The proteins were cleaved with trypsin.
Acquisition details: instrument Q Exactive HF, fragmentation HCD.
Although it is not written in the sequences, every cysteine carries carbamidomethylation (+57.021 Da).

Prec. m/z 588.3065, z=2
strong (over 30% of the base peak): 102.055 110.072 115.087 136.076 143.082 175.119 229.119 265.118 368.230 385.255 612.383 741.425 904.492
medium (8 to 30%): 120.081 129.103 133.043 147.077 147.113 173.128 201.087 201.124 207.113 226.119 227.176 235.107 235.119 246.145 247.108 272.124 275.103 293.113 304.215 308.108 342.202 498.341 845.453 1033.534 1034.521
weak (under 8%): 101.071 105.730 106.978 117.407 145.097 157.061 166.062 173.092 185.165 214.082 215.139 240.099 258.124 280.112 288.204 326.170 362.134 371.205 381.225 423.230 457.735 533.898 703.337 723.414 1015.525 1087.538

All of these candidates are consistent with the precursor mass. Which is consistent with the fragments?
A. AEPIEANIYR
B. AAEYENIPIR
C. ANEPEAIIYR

B
Matches (b and y ions) = 2 for A, 10 for B and 1 for C.

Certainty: confident
Identified fragments: y1 = 175.119, y2 = 288.204, y3 = 385.255, y4 = 498.341, y5 = 612.383, y6 = 741.425, y7 = 904.492, y8 = 1033.534, b2 = 143.082, b3 = 272.124, y3-NH3 = 368.230, y6-H2O = 723.414, y8-H2O = 1015.525, y9-NH3 = 1087.538, a2 = 115.087, internal-AE-CO = 173.092, internal-AE = 201.087, internal-EY-CO = 265.118, internal-EY-H2O = 275.103, internal-EY = 293.113, imm E = 102.055, imm Y = 136.076